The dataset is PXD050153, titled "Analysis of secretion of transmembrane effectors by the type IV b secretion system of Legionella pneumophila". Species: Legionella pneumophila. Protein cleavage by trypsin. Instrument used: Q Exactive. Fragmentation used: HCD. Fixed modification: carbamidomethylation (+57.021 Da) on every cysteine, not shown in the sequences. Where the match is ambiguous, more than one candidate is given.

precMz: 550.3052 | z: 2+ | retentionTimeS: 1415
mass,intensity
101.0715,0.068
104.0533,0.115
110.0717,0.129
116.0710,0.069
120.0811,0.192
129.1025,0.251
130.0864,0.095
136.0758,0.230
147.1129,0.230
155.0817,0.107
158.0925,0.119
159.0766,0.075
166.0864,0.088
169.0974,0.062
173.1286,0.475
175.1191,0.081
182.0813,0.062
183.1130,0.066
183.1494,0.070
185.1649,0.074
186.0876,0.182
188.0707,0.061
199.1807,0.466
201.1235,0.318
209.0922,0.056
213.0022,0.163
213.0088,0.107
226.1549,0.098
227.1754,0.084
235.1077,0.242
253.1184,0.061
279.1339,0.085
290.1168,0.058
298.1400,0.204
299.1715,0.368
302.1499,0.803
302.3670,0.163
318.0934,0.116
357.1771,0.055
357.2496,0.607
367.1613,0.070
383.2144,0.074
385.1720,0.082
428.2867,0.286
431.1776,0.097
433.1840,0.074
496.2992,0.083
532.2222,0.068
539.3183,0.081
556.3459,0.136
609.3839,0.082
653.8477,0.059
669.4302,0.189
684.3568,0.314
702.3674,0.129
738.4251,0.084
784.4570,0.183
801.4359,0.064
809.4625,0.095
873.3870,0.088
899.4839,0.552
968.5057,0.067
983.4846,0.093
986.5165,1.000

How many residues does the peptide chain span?
The peptide has 10 residues.

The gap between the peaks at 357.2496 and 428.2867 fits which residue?
Taking the difference yields 71.0371, in agreement with alanine (A), residue mass 71.0371.

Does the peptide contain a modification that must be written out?
Yes, it bears deamidation on N3.

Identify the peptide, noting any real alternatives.
ISN[Deamidated]DLQAPIK (99%)

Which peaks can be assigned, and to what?
147.1129: y1 | 357.2496: y3 | 428.2867: y4 | 556.3459: y5 | 669.4302: y6 | 784.4570: y7 | 899.4839: y8 | 986.5165: y9 | 201.1235: b2 | 431.1776: b4 | 129.1025: y1-H2O | 130.0864: y1-NH3 | 539.3183: y5-NH3 | 968.5057: y9-H2O | 183.1130: b2-H2O | 298.1400: b3-H2O | 173.1286: a2 | 169.0974: AP internal | 318.0934: SN[Deamidated]D internal | 357.1771: DLQ internal | 101.0715: Q immonium

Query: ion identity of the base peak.
Assignment for m/z 986.5165: y9, i.e. the last 9 residues (SNDLQAPIK), charge 1+.

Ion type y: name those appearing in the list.
y1, y3, y4, y5, y6, y7, y8 and y9.

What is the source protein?
serine-type D-Ala-D-Ala carboxypeptidase (JBK99_02155, A0A4T1ZLM0), residues 370 to 379 (not unique: other genes encoding it, 2).

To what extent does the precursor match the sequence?
We calculate m/z 550.3033, so the error is +3.4 ppm.